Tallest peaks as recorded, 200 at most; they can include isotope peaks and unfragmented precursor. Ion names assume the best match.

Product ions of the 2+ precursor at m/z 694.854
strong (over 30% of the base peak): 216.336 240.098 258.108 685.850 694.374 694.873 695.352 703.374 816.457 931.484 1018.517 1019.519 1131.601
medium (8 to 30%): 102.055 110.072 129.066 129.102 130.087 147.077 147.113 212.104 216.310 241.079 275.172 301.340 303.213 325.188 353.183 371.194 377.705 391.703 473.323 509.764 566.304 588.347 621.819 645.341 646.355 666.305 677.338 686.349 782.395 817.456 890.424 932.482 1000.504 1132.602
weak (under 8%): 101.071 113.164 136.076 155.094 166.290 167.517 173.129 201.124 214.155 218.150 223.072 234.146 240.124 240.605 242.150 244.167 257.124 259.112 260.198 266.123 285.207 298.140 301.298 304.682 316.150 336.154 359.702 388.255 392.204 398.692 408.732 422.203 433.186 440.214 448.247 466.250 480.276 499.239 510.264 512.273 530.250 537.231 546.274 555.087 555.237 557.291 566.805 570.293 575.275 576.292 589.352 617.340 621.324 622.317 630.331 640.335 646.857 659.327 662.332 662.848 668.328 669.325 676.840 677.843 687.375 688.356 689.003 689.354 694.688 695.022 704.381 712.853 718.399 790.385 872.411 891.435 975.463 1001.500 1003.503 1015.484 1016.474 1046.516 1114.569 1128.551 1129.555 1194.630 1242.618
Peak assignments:
y1+ +K: 147.113
y2+ +R: 303.213
y4+ +AV: 473.323
y5+ +D: 588.347
y6+ +D: 703.374
y7+ +I: 816.457
y7++: 408.732
y8+ +D: 931.484
y8++: 466.250
y9+ +S: 1018.517
y9++: 509.764
y10+ +I: 1131.601
y10++: 566.304
y11++ +Q: 630.331
b2+ +EQ: 258.108
b3+ +I: 371.194
y1-H2O+: 129.102
y1-NH3+: 130.087
y9-H2O+: 1000.504
y10-NH3+: 1114.569
y11-H2O++: 621.324
y11-NH3++: 621.819
b2-H2O+: 240.098
b2-NH3+: 241.079
b3-H2O+: 353.183
b4-H2O+: 440.214
b5-H2O+: 555.237
b6-H2O+: 668.328
a1+: 102.055
prec-H2O++: 685.850
IS-CO internal: 173.129
IS internal: 201.124
QI-CO internal: 214.155
QI internal: 242.150
ISD-H2O internal: 298.140
ISD internal: 316.150
Imm-Q: 101.071
b2+ 13C: 259.112
y9++ 13C: 510.264
y10++ 13C: 566.805
y5+ 13C: 589.352
y11-NH3++ 13C: 622.317
prec-H2O++ 13C: 686.349
y6+ 13C: 704.381
y7+ 13C: 817.456
y8+ 13C: 932.482
y9-H2O+ 13C: 1001.500
y9+ 13C: 1019.519
y10+ 13C: 1132.602
Plausible peptides:
1) EQISDIDDAVRK: secure
PTMs: none; Elemental formula: C57H97N17O23; Calculated mass: 1387.6943 Da; Share of listed intensity explained: 54%; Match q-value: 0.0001; Protein match: Activated RNA polymerase II transcriptional coactivator p15 (Sub1, P11031); Position in protein: 115-126; Taxon: Mus musculus; Residues the ladder does not order: A9-V10

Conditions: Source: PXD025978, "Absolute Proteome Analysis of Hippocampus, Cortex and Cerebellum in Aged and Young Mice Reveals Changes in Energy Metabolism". The specimen is from Mus musculus. Protein digestion was performed with trypsin. The measurements used Q Exactive HF as the mass spectrometer and HCD for fragmentation.